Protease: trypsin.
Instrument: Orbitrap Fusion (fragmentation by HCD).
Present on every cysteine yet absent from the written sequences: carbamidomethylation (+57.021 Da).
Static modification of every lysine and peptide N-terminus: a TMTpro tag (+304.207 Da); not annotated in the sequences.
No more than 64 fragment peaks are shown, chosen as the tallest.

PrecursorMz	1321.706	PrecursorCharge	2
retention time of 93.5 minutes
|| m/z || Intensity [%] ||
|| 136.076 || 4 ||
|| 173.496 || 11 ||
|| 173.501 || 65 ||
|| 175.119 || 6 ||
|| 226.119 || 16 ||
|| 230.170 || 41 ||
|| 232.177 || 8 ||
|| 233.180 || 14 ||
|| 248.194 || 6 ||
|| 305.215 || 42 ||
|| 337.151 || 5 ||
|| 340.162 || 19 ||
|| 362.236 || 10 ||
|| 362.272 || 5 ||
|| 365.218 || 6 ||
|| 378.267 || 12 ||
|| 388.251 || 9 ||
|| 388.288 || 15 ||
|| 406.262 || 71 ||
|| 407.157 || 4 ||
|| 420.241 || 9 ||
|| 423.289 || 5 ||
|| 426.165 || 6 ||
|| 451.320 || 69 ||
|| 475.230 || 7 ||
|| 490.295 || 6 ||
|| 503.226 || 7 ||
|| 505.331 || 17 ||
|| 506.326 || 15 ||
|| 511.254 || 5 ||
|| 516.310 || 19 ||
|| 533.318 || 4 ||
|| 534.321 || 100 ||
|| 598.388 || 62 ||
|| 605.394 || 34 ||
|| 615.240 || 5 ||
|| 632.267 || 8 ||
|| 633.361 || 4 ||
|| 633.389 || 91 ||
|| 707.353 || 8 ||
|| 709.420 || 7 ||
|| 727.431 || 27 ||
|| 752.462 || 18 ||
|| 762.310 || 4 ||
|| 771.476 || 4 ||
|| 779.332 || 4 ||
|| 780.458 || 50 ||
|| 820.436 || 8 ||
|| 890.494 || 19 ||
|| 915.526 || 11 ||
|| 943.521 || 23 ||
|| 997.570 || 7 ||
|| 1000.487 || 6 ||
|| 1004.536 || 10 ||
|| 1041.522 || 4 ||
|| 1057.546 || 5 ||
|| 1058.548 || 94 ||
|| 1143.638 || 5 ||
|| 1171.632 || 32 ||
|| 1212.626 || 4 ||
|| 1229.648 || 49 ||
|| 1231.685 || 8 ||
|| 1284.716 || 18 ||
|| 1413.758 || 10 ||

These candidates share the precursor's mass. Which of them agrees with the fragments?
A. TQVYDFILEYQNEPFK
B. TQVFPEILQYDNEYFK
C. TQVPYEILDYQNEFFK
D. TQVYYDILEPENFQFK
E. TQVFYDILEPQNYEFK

Answer: E
The number of matched b and y ions is 10 for A, 8 for B, 5 for C, 5 for D and 15 for E.

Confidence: firm
Peak assignments: 136.076: Y immonium; 226.119: int(PQ); 305.215: whole tag; 340.162: int(PQN); 378.267: a(1); 406.262: b(1); 407.157: int(NYE); 426.165: int(FYD); 451.320: y(1); 503.226: int(PQNY); 506.326: a(2); 516.310: b(2)-H2O; 534.321: b(2); 598.388: y(2); 605.394: a(3); 632.267: int(PQNYE); 633.389: b(3); 709.420: y(3)-H2O; 727.431: y(3); 752.462: a(4); 779.332: int(PQNYEF); 780.458: b(4); 890.494: y(4); 915.526: a(5); 943.521: b(5); 1004.536: y(5); 1041.522: b(6)-NH3; 1058.548: b(6); 1143.638: a(7); 1171.632: b(7); 1212.626: y(7)-NH3; 1229.648: y(7); 1284.716: b(8); 1413.758: b(9)